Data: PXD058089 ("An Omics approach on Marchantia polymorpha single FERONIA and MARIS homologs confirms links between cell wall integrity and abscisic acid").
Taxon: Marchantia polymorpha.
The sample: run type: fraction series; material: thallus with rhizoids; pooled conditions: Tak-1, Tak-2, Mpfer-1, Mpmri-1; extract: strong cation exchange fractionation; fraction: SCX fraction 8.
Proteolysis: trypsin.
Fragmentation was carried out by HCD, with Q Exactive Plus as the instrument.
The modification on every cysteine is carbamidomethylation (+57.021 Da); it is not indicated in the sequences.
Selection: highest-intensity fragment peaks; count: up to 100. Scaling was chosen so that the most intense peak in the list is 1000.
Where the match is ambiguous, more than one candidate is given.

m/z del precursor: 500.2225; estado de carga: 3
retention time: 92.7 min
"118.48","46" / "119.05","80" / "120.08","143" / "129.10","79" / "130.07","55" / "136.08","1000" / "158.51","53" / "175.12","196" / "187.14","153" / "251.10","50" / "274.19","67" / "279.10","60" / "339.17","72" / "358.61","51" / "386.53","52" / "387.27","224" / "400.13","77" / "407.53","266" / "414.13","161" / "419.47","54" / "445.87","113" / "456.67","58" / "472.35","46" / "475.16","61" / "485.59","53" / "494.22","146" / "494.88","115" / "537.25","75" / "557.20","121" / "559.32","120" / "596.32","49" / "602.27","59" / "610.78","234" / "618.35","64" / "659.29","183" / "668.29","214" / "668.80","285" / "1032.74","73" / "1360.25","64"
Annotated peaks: 120.08 immonium F, 136.08 immonium Y, 175.12 y(1), 251.10 a(2), 274.19 y(2), 279.10 b(2), 387.27 y(3), 407.53 y(10)(3+), 445.87 y(11)(3+), 494.22 precursor-H2O(3+), 537.25 y(9)(2+), 559.32 y(5), 602.27 y(10)-NH3(2+), 610.78 y(10)(2+), 659.29 y(11)-H2O(2+), 668.29 y(11)(2+), 668.80 y(11)(2+) 13C
Call: YDFSFEIGDLVR + a calcium ion in place of two protons (+37.947 Da) (site open)
ID confidence: 90%
Neutral mass: 1497.646 Da